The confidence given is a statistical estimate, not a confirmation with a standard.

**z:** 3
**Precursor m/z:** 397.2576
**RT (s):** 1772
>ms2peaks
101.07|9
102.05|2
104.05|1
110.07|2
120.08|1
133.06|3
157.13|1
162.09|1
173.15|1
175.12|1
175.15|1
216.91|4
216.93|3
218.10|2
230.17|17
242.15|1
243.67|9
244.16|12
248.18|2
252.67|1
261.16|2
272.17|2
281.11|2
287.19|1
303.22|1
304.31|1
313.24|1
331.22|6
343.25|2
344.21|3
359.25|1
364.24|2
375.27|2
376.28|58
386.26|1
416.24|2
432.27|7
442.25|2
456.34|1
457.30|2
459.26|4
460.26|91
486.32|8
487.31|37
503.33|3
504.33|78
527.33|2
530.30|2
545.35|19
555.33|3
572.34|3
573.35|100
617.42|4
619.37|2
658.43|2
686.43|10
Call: [TMT6plex]-ELTIGAK[TMT6plex]
Probability correct: 35%
Lower-ranked matches: [TMT6plex]-ETLIGAK[TMT6plex] (20%); none of these (45%)
The peaks leave doubt about the order of one residue pair.
Observed mass: 1188.751 Da
Annotated peaks, assuming the first: y1 (376.28), y3 (504.33), y3^2+ (252.67), y4 (617.42), b3 (573.35), b4 (686.43), y1-NH3 (359.25), y3-H2O (486.32), y3-NH3 (487.31), y3-NH3^2+ (244.16), b3-H2O (555.33), a1 (331.22), a3 (545.35), a4 (658.43), IGA internal (242.15), E immonium (102.05), whole tag (230.17)

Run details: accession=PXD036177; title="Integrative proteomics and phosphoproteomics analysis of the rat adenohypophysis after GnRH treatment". The origin of the sample is Rattus norvegicus. Sample conditions: material: adenohypophysis; multiplexed conditions: negative control and GnRH (gonadorelin) treated. The proteins had been digested by trypsin. Fragmentation was carried out by HCD, with Q Exactive HF as the instrument.